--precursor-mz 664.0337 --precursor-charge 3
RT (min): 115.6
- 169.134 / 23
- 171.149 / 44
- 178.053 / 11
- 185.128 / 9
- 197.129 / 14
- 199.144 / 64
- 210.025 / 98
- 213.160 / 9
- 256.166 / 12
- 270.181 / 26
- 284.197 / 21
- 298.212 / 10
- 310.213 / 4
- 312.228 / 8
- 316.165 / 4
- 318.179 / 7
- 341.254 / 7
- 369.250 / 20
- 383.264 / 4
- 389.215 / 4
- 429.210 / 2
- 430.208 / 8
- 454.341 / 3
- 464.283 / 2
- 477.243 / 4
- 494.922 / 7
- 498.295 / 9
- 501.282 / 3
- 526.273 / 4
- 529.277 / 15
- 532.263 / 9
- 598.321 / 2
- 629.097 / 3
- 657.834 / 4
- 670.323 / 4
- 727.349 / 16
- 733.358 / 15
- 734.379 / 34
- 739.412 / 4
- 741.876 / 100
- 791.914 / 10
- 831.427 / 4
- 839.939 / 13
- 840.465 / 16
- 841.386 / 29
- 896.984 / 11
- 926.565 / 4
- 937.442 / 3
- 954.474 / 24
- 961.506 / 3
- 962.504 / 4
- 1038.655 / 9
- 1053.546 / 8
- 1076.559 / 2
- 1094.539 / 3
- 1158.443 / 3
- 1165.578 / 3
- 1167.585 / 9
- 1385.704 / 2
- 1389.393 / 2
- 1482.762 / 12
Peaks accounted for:
mz,ion
318.18,y3 +GNK
389.22,y4 +A
526.27,y5 +H
670.32,y7 +GS
727.35,y8 +G
841.39,y9 +N
954.47,y10 +I
1053.55,y11 +V
1167.59,y12 +N
657.83,y13(2+) +F
1385.70,y14 +A
1482.76,y15 +P
741.88,y15(2+)
839.94,y17(2+) +PV
199.14,b2 +VV
312.23,b3 +L
937.44,y10-NH3
733.36,y15-NH3(2+)
831.43,y17-NH3(2+)
171.15,a2
169.13,internal PV-CO
197.13,internal PV
213.16,internal VL
310.21,internal VLP
316.17,internal PAF
430.21,internal PAFN
529.28,internal PAFNV
Peptide call: VVLPVPAFNVINGGSHAGNK - near certain, 99%
Modifications: none
Formula: C90H144N26O25
Calculated monoisotopic mass: 1989.0796 Da
Explained intensity: 55%
Cleavages seen: 14 of 19
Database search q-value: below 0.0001
Protein: Enolase (enol-1, Q27527)
Protein positions: 143-162
Species: Caenorhabditis elegans
Order not shown by the fragments: P4-V5, G14-S15, G18-K20

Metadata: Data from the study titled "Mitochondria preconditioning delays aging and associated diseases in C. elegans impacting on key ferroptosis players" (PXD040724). The origin of the sample is Caenorhabditis elegans. The study asks whether mild iron depletion, through frataxin silencing or the iron chelator bipyridine, protects C. elegans against hypoxia-, age- and proteotoxicity-induced neuromuscular decline, possibly by counteracting ferroptosis. Proteomics of worm lysates was used to examine the mechanism. The sample: material: whole worms; extract: tryptic digest of worm lysate. The sample was digested using trypsin. Measurements were performed with Q Exactive as the instrument.